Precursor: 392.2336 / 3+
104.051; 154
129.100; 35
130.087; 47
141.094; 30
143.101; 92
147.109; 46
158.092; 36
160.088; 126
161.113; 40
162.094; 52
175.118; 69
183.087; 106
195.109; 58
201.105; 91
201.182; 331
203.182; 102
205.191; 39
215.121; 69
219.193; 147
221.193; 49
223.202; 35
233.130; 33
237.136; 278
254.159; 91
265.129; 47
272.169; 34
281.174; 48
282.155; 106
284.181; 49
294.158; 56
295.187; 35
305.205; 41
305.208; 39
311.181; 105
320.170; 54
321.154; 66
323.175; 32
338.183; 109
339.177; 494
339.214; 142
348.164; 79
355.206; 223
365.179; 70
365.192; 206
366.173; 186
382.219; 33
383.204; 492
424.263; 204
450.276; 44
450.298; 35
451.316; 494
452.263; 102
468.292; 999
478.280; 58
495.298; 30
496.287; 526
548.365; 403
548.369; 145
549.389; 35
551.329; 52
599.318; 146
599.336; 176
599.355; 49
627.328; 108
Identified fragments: y4 (468.29) | imm. M (104.05) | y2-H2O (254.16) | y1 (175.12) | y5-CH4SO (551.33) | y1-NH3 (158.09) | y2 (272.17)
ID: [+304.2054]-VGVM[+15.9949]VPPR
ID confidence: uncertain
Measured neutral mass: 1173.679 Da

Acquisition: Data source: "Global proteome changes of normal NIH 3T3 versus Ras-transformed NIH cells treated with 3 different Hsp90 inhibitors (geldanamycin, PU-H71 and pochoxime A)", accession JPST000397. Species: Mus musculus. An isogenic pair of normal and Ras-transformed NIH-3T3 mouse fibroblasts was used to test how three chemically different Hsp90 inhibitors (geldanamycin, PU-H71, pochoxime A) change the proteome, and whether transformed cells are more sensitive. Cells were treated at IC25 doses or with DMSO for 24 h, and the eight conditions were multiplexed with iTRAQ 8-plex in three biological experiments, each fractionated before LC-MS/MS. Experimental condition: material: cultured fibroblast cells; time: 24 h treatment; medium: DMEM with 10% fetal bovine serum; mixed in run: normal NIH-3T3 and Ras-transformed NIH-3T3 cells treated with vehicle (DMSO), geldanamycin, PU-H71 or pochoxime A. The enzyme used for digestion was trypsin. Acquisition was done on TripleTOF 5600.